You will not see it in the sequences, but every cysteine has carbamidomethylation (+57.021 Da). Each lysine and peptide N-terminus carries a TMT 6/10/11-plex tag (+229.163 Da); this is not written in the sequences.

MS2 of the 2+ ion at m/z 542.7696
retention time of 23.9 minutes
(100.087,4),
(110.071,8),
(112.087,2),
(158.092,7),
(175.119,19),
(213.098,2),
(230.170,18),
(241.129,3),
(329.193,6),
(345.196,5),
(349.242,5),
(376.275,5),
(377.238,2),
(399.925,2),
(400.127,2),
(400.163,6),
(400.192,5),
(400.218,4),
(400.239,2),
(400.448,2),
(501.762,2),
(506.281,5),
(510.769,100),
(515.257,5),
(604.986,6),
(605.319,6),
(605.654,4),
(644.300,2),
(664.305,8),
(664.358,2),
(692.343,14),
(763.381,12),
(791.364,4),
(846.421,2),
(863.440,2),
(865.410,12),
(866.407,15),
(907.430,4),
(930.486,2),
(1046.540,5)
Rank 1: FEGEAM[+15.9949]R
Confidence: 99%
Other contenders: nothing close
Monoisotopic mass: 1083.5222 Da | Explained intensity: 62% | Backbone bonds with an ion: 5 of 6 | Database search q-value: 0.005 | Taxon: Rattus norvegicus
Annotated peaks: {"510.769": "parent-CH4SO++", "175.119": "y1+", "230.170": "tag ion", "692.343": "b4+", "763.381": "b5+", "158.092": "y1-NH3+", "329.193": "y3-CH4SO+", "515.257": "y5-CH4SO+", "506.281": "b2+", "349.242": "a1+", "644.300": "y6-CH4SO+", "377.238": "b1+", "112.087": "immonium R-NH3", "846.421": "b6-CH4SO+"}

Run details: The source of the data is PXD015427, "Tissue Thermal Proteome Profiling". The sample was prepared from Rattus norvegicus. The proteins underwent trypsin digestion. MS instrument: Q Exactive | fragmentation: HCD.